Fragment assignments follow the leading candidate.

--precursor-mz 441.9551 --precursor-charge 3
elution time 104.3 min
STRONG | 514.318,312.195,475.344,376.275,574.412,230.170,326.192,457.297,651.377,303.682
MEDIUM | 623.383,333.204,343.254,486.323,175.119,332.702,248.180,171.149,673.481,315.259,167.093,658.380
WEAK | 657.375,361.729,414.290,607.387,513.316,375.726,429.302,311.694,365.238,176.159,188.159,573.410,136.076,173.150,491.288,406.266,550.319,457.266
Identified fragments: y1 +K(tmt) 376.28 | y2 +V 475.34 | y3 +V 574.41 | y4 +V 673.48 | b1 +(tmt)-L 343.25 | b2 +N 457.30 | b3 +G 514.32 | b4 +H 651.38 | b4^2 326.19 | b5^2 +V 375.73 | a1 315.26 | a2 429.30 | a3 486.32 | a4 623.38 | cleaved tag 230.17
Candidates:
- (tmt)-LNGHVVVK(tmt) - 99%
Modified residues: a TMT 6/10/11-plex tag on the N-terminus and a TMT 6/10/11-plex tag on K8
Calculated mass: 1322.8440 Da
Matched intensity: 67%

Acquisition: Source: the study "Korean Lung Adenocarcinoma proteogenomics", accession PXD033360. The sample comes from Homo sapiens. Recorded for this sample: material: lung tissue; clinical group: never-smoker lung adenocarcinoma without EGFR or ALK alteration; extract: tryptic peptides, high-pH reversed-phase fraction, global proteome; fraction: 19. Peptides were produced with trypsin as the protease. Instrument used: Q Exactive. Fragmentation used: HCD.